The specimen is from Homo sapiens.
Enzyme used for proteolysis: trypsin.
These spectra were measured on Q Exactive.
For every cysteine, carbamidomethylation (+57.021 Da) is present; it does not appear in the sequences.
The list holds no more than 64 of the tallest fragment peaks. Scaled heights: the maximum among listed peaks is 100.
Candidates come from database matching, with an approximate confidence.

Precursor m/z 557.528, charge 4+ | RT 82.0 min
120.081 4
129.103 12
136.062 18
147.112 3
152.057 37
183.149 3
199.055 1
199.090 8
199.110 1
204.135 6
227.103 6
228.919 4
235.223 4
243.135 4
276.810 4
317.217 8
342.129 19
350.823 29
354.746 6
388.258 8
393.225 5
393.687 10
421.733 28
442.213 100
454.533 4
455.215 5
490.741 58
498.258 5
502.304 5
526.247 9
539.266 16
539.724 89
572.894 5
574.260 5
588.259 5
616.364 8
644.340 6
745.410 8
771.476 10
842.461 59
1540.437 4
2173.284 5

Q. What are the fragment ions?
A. [(442.213, "b8-H3PO4^2"), (539.724, "b9^2"), (842.461, "y8"), (490.741, "b9-H3PO4^2"), (421.733, "y8^2"), (342.129, "int PED"), (539.266, "b10-H3PO4^2"), (129.103, "y1-H2O"), (393.687, "b7-H3PO4^2"), (526.247, "int PEDIA"), (745.410, "y7"), (616.364, "y6"), (317.217, "y3"), (388.258, "y4"), (644.340, "b12-H3PO4^2"), (204.135, "y2"), (227.103, "int PE"), (455.215, "int IPED"), (588.259, "b10^2"), (502.304, "int PPPPI"), (147.112, "y1")]

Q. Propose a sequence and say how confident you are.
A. KGPRT(ph)PS(ph)PPPPIPEDIALGK
Conf.: very strong

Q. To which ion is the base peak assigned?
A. The peak at m/z 442.213 is assigned to b8-H3PO4^2, which represents the first 8 residues (KGPRTPSP), charge 2+ after loss of phosphoric acid.

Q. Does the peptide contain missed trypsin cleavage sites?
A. Missed cleavage count: 2; located after K1 and R4.

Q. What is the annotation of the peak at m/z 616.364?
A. m/z 616.364 corresponds to y6, i.e. the last 6 residues (DIALGK), charge 1+.

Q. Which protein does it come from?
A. Zinc finger CCCH domain-containing protein 13 (ZC3H13, Q5T200), residues 259 to 278.